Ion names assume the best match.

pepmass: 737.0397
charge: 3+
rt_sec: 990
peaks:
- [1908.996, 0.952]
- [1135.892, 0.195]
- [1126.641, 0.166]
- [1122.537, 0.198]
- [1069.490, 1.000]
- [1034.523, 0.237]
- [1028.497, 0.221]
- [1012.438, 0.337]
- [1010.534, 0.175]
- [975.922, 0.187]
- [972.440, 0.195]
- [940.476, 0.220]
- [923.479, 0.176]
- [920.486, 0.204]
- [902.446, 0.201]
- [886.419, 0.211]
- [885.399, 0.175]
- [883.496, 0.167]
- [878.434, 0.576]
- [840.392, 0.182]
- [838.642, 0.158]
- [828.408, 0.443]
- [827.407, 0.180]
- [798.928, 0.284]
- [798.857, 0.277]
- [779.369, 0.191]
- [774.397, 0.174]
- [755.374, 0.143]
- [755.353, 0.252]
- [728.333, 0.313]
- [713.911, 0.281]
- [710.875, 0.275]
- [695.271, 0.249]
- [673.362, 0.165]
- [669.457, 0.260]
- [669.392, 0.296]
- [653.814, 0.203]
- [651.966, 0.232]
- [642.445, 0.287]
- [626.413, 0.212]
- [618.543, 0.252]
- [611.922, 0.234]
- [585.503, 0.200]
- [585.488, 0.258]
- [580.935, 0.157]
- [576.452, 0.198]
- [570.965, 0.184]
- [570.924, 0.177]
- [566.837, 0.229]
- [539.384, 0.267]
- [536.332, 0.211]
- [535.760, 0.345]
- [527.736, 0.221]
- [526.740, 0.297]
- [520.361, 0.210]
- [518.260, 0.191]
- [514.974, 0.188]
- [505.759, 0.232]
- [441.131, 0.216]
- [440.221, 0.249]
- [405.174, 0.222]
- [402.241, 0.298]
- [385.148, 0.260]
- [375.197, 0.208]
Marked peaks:
y3 +AER 375.197
y7 885.399
y8 +S 972.440
y9 +P 1069.490
b6 728.333
b7 +V 827.407
b8 +I 940.476
y9-NH3++ 526.740
b8-NH3 923.479
b9-NH3++ 505.759
Proposed peptide: (+57.02)-KPVADC(+57.02)VISIPSFFTDAER [20%]; else KPVAD(+57.02)C(+57.02)VISIPSFFTDAER [5%]; else other [75%]
Too few site-determining ions to place the modification firmly.
Neutral mass: 2208.097 Da

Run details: The sample comes from Mus musculus. Experimental condition: method: nanoLC-MS/MS, timsTOF Pro. Proteolytic enzyme: trypsin.